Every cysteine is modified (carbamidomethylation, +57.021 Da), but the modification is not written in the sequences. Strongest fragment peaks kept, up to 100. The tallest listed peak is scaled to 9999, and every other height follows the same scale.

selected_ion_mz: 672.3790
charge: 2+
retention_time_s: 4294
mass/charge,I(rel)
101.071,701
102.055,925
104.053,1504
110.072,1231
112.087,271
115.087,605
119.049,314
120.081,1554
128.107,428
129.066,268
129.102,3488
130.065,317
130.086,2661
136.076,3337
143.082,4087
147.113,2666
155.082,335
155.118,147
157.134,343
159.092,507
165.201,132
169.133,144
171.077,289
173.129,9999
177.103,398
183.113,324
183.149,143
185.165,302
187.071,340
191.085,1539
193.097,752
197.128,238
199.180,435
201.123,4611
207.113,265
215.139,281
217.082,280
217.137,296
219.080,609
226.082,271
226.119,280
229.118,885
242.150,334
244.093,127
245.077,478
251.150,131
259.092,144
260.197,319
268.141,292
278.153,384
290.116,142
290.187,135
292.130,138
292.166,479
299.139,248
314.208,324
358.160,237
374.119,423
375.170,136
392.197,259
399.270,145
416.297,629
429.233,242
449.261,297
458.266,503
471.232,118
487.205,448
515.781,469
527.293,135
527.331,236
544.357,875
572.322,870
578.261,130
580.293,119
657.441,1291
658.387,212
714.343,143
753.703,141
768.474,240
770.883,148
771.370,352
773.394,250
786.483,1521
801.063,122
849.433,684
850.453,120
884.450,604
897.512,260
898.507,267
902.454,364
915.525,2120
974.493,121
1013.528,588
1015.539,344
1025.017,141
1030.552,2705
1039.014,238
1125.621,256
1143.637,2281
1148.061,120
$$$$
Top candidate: SILDEELQRLK
Match confidence: 99%
Formula: C58H102N16O20
Calculated mass: 1342.7456 Da
Error: -1.6 ppm
Intensity explained: 61%
Bonds covered: 9 of 10
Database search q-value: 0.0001
Source protein: Plectin (Plec, Q9QXS1)
Location: 2348-2358
Organism: Mus musculus
Neutral mass: 1342.743 Da
Explained peaks:
immonium Q: 101.071
immonium E: 102.055
immonium R-NH3: 112.087
y1-H2O: 129.102
y1-NH3: 130.086
y1: 147.113
a2: 173.129
b2-H2O: 183.113
b2: 201.123
DE-CO internal: 217.082
LD internal: 229.118
LQ internal: 242.150
DE internal: 245.077
EE internal: 259.092
y2: 260.197
b3: 314.208
LDE internal: 358.160
DEE internal: 374.119
y3-NH3: 399.270
y3: 416.297
b4: 429.233
y7-H2O 2+: 449.261
y7 2+: 458.266
LDEE internal: 487.205
y8 2+: 515.781
ELQR internal: 527.293
y4-NH3: 527.331
y4: 544.357
y9 2+: 572.322
y5: 657.441
y6-H2O: 768.474
y6: 786.483
y7-H2O: 897.512
y7-NH3: 898.507
y7: 915.525
y8-NH3: 1013.528
y8: 1030.552
y9-H2O: 1125.621
y9: 1143.637

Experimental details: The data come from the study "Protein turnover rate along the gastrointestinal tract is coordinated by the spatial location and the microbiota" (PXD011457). The sample is from Mus musculus. Sample conditions: fraction: SAX fraction pH 3. Digest: trypsin. Dissociation method: HCD.